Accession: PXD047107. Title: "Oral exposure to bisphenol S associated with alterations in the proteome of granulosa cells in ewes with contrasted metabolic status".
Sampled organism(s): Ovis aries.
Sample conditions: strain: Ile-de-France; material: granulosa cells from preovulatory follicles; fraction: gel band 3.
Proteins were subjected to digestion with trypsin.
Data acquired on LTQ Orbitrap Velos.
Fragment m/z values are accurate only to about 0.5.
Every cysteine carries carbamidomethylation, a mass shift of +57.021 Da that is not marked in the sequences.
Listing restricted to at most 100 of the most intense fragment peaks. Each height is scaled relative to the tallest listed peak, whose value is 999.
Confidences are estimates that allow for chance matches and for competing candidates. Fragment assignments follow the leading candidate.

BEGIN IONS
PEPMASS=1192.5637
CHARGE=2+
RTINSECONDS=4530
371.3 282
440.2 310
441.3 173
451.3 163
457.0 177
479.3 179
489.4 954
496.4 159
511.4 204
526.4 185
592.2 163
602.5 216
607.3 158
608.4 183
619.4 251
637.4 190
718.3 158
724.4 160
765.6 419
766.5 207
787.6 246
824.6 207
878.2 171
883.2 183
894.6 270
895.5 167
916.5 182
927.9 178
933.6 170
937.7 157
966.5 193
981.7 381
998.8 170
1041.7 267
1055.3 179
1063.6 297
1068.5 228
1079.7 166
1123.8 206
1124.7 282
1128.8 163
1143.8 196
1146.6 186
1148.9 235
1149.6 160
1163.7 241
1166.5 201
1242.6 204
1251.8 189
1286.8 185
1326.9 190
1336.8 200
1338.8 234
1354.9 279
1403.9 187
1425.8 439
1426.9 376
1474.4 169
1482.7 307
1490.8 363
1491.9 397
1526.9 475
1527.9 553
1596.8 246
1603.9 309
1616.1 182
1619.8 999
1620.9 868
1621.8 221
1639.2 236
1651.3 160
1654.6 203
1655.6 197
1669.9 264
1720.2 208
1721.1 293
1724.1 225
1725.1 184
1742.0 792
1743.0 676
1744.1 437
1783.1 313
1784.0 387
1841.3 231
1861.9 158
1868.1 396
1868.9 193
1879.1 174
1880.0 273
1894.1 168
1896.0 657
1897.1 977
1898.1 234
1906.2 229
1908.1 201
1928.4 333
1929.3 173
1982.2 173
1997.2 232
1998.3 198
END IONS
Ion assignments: none made
Assignment: unidentified
Measured neutral mass: 2383.113 Da